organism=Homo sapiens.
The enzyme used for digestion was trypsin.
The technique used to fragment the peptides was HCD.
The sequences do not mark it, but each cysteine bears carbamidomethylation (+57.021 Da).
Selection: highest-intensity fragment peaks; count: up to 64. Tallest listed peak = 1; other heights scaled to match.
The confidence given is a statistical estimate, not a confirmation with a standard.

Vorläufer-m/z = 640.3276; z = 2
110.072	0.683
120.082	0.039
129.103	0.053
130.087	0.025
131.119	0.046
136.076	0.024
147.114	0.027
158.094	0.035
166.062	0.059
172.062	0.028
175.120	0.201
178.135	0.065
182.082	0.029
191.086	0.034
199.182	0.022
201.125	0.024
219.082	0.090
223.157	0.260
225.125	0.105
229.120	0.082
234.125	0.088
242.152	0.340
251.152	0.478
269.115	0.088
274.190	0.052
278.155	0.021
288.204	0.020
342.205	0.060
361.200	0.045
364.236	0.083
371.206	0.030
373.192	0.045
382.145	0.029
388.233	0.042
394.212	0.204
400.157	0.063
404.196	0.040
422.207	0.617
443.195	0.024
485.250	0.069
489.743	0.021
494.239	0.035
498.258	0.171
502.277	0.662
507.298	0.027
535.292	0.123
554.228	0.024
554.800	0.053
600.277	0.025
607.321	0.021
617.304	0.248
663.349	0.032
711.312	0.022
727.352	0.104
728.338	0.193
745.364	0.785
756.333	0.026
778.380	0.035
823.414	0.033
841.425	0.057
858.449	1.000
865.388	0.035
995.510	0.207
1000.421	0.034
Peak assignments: 110.072: Imm-H, 158.094: y1-NH3+, 172.062: b1+, 175.120: y1+, 223.157: internal-LH-CO, 242.152: internal-LQ, 251.152: internal-LH, 274.190: y2+, 364.236: internal-LHL, 371.206: y3-NH3+, 388.233: y3+, 394.212: a3+, 404.196: b3-H2O+, 422.207: b3+, 443.195: internal-DNNV, 485.250: y4-NH3+, 489.743: y8-NH3++, 494.239: internal-HLQD, 498.258: y8++, 502.277: y4+, 507.298: a4+, 535.292: b4+, 554.800: y9++, 600.277: y5-NH3+, 617.304: y5+, 663.349: b5+, 727.352: y6-H2O+, 728.338: y6-NH3+, 745.364: y6+, 778.380: b6+, 841.425: y7-NH3+, 858.449: y7+, 995.510: y8+
Leading candidate: (+42.01)-ELHLQDNNVR
Est. probability: 0.99
PTMs: acetylation on the N-terminus | Calculated monoisotopic mass: 1278.6317 Da | Mass error: +7.0 ppm | Intensity explained: 83% | Organism: Homo sapiens | Order taken from the database: none